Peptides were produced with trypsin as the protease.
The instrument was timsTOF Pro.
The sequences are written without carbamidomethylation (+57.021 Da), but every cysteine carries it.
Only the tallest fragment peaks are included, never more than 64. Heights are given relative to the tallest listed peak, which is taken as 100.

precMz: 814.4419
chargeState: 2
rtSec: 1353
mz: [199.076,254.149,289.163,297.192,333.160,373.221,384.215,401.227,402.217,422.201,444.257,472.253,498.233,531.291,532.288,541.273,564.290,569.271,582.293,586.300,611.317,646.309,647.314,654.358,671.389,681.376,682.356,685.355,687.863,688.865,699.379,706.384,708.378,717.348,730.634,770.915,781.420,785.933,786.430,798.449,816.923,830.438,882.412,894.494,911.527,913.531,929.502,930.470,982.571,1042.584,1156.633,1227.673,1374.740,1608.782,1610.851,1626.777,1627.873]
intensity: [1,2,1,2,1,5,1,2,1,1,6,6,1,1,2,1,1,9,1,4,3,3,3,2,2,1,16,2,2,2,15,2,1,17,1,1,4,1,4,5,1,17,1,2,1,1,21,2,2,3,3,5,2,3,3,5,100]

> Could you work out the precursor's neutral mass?
Using (m/z − 1.00728) × 2, the mass is 1626.869 Da.

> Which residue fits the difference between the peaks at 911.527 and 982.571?
The gap comes to 71.044. The residue that fits is alanine (A), residue mass 71.037.

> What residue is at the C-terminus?
R, that is, arginine.

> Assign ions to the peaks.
{"y2 +NR": 289.163, "y4 +EI": 531.291, "y5 +D": 646.309, "y6 +A": 717.348, "y7 +L": 830.438, "y8 +V": 929.502, "y9 +I": 1042.584, "y10 +N": 1156.633, "y11 +A": 1227.673, "y12 +F": 1374.740, "y12^2": 687.863, "y14^2 +PV": 785.933, "b3 +GPV": 254.149, "b5 +FA": 472.253, "b6 +N": 586.300, "b7 +I": 699.379, "b8 +V": 798.449, "b9 +L": 911.527, "b10 +A": 982.571, "b6-NH3": 569.271, "b7-H2O": 681.376, "b7-NH3": 682.356, "b8-NH3": 781.420, "b9-NH3": 894.494, "a5": 444.257, "a7": 671.389, "precursor": 1627.873}

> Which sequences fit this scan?
GPVFANIVLADEINR (confident, 99%)